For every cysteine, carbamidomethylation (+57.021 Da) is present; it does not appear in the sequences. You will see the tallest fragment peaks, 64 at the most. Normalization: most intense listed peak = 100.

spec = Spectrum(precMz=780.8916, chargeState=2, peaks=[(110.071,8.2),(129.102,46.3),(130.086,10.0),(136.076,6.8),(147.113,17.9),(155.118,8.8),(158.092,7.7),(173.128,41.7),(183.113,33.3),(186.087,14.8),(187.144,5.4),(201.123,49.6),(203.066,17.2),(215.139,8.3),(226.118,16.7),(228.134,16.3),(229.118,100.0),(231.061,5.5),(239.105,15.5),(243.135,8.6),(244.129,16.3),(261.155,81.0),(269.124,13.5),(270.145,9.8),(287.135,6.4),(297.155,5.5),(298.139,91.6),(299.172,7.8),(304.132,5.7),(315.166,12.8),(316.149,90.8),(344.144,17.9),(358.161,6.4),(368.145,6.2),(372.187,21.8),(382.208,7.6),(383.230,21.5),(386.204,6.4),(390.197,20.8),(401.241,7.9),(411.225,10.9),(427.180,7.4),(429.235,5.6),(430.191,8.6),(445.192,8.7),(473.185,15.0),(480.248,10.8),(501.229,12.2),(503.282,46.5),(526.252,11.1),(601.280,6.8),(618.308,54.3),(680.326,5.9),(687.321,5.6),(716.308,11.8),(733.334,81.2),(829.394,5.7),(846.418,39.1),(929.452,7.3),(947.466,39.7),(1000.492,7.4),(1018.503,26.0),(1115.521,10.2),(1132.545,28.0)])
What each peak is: y1 at 147.11 | y2 at 261.16 | y3 at 390.20 | y4 at 503.28 | y5 at 618.31 | y6 at 733.33 | y7 at 846.42 | y8 at 947.47 | y9 at 1018.50 | y10 at 1132.55 | b2 at 229.12 | b3 at 316.15 | b4 at 429.24 | y1-H2O at 129.10 | y1-NH3 at 130.09 | y2-NH3 at 244.13 | y3-H2O at 372.19 | y5-NH3 at 601.28 | y6-NH3 at 716.31 | y7-NH3 at 829.39 | y8-H2O at 929.45 | y9-H2O at 1000.49 | y10-NH3 at 1115.52 | b3-H2O at 298.14 | b4-H2O at 411.23 | b5-NH3 at 526.25 | a2 at 201.12 | a4 at 401.24 | int NA-CO at 158.09 | int NA at 186.09 | int TL-CO at 187.14 | int DS at 203.07 | int TL at 215.14 | int LN at 228.13 | int N[Deamidated]D at 231.06 | int LE at 243.14 | int NAT-H2O at 269.12 | int NAT at 287.14 | int SLN-H2O at 297.16 | int LNA at 299.17 | int SLN at 315.17 | int LN[Deamidated]D at 344.14 | int DLE at 358.16 | int SLNA at 386.20 | int DSLN at 430.19 | int TLN[Deamidated]D at 445.19 | int N[Deamidated]DLE at 473.19
Match: IDSLNATLN[Deamidated]DLENK
Confidence: 98%
PTMs: deamidation on N9; Calculated monoisotopic mass: 1559.7679 Da; Mass error: +0.5 ppm; Cleavages seen: 12 of 13; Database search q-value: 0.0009; Precursor neutral mass: 1559.769 Da; Stretches of unproven order: I1-D2

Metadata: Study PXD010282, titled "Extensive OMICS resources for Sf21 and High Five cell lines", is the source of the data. The study covers Spodoptera frugiperda and Trichoplusia ni. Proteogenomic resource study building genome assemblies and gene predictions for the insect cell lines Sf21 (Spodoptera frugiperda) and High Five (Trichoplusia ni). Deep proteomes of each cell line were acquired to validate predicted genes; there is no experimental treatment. The sample: strain: Sf21; material: cells; extract: tryptic peptides, high pH reversed-phase prefractionated; method: MaxQuant Andromeda peak list, HCD FTMS. Protease for the digest: trypsin. Fragments with a clear isotope pattern were recalculated as singly charged ions.